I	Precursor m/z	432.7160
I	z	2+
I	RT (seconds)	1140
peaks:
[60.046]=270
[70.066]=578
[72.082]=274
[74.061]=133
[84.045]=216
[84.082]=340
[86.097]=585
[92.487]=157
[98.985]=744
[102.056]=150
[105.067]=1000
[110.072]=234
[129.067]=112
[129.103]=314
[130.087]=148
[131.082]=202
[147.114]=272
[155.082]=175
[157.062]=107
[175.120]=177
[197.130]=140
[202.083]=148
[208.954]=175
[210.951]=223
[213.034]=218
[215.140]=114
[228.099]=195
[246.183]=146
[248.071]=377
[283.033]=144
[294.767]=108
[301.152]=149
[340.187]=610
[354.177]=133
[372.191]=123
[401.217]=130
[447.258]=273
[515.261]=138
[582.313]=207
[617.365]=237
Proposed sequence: SC[Carbamidomethyl]AVSNVK
Posterior probability: 98%
Mods: carbamidomethylation on C2
Theoretical neutral mass: 863.4171 Da
Explained intensity: 26%
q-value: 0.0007
Source protein: Aldehyde dehydrogenase 1 family member L1 (ALDH1L1, A0A671UEE5)
Location: 709-716
Organism: Sparus aurata
Observed mass: 863.417 Da
Assignments:
  60.05 a1
  72.08 imm. V
  84.08 imm. K-NH3
  129.10 y1-H2O
  130.09 y1-NH3
  147.11 y1
  246.18 y2
  248.07 b2
  447.26 y4
  617.37 y6

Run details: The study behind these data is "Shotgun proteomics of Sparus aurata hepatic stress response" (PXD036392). Source species: Sparus aurata. Conditions of this sample: material: liver; trial: net handling; time: 45 days. The digesting enzyme was trypsin. MS/MS acquired on Q Exactive.